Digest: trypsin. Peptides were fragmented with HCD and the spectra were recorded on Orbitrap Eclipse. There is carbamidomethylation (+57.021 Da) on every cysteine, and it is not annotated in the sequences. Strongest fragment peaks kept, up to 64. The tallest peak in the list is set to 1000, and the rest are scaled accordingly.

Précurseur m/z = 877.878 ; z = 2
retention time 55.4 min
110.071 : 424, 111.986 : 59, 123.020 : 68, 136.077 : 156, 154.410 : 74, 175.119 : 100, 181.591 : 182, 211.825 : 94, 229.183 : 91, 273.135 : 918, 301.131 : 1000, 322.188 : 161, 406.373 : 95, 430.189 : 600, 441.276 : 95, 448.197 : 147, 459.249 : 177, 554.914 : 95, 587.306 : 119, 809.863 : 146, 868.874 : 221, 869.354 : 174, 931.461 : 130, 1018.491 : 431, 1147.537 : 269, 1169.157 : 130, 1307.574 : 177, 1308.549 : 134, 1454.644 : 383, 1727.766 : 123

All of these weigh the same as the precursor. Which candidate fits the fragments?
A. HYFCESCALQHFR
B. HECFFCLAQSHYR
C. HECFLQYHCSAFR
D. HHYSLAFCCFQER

Candidate A: HYFCESCALQHFR. The matched b and y ions number 11 for A, 1 for B, 2 for C and 1 for D.

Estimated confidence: high
Explained peaks: 175.12 (y1) | 322.19 (y2) | 459.25 (y3) | 587.31 (y4) | 931.46 (y7) | 1018.49 (y8) | 1147.54 (y9) | 1307.57 (y10) | 1454.64 (y11) | 301.13 (b2) | 448.20 (b3) | 430.19 (b3-H2O) | 273.14 (a2) | 868.87 (precursor-H2O++) | 110.07 (Imm-H) | 136.08 (Imm-Y)